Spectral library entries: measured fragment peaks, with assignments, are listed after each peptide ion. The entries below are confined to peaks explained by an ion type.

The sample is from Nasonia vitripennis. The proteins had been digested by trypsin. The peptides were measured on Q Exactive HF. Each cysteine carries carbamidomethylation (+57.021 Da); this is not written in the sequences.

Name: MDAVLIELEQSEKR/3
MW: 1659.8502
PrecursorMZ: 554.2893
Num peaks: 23
175.118 94 y1
219.079 39 a2
247.074 100 b2
284.197 34 internal AVL
286.140 56 internal DAV
303.212 29 y2
318.111 75 b3
399.222 28 internal DAVL
509.761 31 y8²⁺
519.283 32 y4
566.301 51 y9²⁺
622.842 67 y10²⁺
629.335 10 y5-H2O
647.346 59 y5
672.375 23 y11²⁺
707.895 28 y12²⁺
765.413 39 y13²⁺
776.388 55 y6
889.475 71 y7
1000.512 21 y8-H2O
1018.514 92 y8
1131.602 52 y9
1244.676 28 y10
P(correct): 0.99

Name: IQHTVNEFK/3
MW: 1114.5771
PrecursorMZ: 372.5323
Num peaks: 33
84.045 2 E-H2O immonium
84.081 22 K-NH3 immonium
86.097 100 L/I immonium
87.056 1 N immonium
101.071 1 Q immonium
101.107 2 K immonium
102.055 7 E immonium
110.071 13 H immonium
120.081 23 F immonium
129.102 42 y1-H2O
130.086 18 y1-NH3
147.112 31 y1
216.097 7 internal NE-CO
221.103 10 internal HT-H2O
239.113 4 internal HT
240.631 2 b4²⁺
244.091 5 internal NE
266.124 5 internal QH
276.169 9 y2-H2O
294.181 27 y2
379.207 8 b3
391.161 2 internal NEF
405.209 5 y3-H2O
423.225 4 y3
437.724 2 y7²⁺
480.252 5 b4
492.749 18 y8-H2O²⁺
493.243 16 y8-NH3²⁺
520.240 5 y4-NH3
537.268 15 y4
636.328 5 y5
719.367 1 y6-H2O
737.381 15 y6
P(correct): 0.99

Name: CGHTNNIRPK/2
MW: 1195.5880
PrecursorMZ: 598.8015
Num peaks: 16
84.081 12 K-NH3 immonium
110.072 70 H immonium
129.103 30 y1-H2O
244.165 41 y2
355.118 45 b3
400.268 14 y3
477.221 18 b8²⁺
481.267 62 y8-H2O²⁺
490.277 84 y8²⁺
518.778 13 y9²⁺
525.748 13 b9²⁺
589.801 61 parent-H2O²⁺
590.294 100 parent-NH3²⁺
741.435 39 y6
842.487 86 y7
953.429 16 b8
P(correct): 0.99

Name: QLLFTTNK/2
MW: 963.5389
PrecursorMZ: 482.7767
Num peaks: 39
74.061 5 T immonium
84.045 5 Q-NH3 immonium
84.081 9 K-NH3 immonium
86.097 100 L/I immonium
87.055 3 N immonium
101.071 7 a1
101.107 1 K immonium
120.081 28 F immonium
129.102 32 y1-H2O
130.086 8 y1-NH3
147.112 14 y1
199.180 20 internal LL-CO
203.103 2 internal TT
214.155 25 a2
216.097 2 internal TN
224.138 17 b2-H2O
225.123 5 b2-NH3
227.175 7 internal LL
242.149 8 b2
243.147 3 y2-H2O
244.128 6 y2-NH3
249.122 3 internal FT
261.156 20 y2
305.664 1 y5²⁺
337.223 8 b3-H2O
338.205 6 b3-NH3
344.193 3 y3-H2O
345.176 2 y3-NH3
353.200 2 y6-H2O²⁺
355.235 2 b3
362.203 15 y3
445.240 4 y4-H2O
463.250 33 y4
473.769 32 parent-H2O²⁺
592.300 4 y5-H2O
610.316 30 y5
705.389 1 y6-H2O
723.402 23 y6
801.419 2 b7-NH3
P(correct): 0.99